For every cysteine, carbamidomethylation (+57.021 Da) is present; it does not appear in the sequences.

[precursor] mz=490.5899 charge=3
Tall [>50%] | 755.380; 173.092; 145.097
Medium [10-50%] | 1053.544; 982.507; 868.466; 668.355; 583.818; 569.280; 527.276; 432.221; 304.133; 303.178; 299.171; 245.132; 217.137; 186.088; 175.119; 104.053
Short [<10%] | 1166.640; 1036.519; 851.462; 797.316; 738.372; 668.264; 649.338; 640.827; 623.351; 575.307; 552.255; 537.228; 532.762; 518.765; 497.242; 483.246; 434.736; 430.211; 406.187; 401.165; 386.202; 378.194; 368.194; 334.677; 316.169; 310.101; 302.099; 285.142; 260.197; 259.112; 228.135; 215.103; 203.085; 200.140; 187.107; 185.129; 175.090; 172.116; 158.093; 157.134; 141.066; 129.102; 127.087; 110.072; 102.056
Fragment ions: 175.119 y1 +R | 303.178 y2 +Q | 432.221 y3 +E | 569.280 y4 +H | 285.142 y4^2+ | 334.677 y5^2+ +V | 755.380 y6 +S | 378.194 y6^2+ | 868.466 y7 +L | 434.736 y7^2+ | 982.507 y8 +N | 1053.544 y9 +A | 527.276 y9^2+ | 1166.640 y10 +L | 583.818 y10^2+ | 649.338 y11^2+ +M | 173.092 b2 +TA | 304.133 b3 +M | 158.093 y1-NH3 | 552.255 y4-NH3 | 483.246 y8-NH3^2+ | 1036.519 y9-NH3 | 518.765 y9-NH3^2+ | 640.827 y11-NH3^2+ | 145.097 a2 | 157.134 int. LA-CO | 175.090 int. AM-CO | 185.129 int. LA | 186.088 int. AN | 187.107 int. SV | 200.140 int. NL-CO | 203.085 int. AM | 217.137 int. ML-CO | 228.135 int. NL | 245.132 int. ML | 299.171 int. LAN | 316.169 int. AML | 386.202 int. ANLS | 430.211 int. MLAN | 102.056 imm. E | 104.053 imm. M | 110.072 imm. H
Call: TAMLANLSVHEQR
Posterior probability: 50%
Alternative assignments: TAMLANISVHEQR, 50%
Neutral mass: 1468.748 Da

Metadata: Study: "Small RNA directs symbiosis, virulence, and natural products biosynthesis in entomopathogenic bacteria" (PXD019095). Species: Photorhabdus laumondii. Enzymatic digestion was performed using trypsin. MS used: Q Exactive.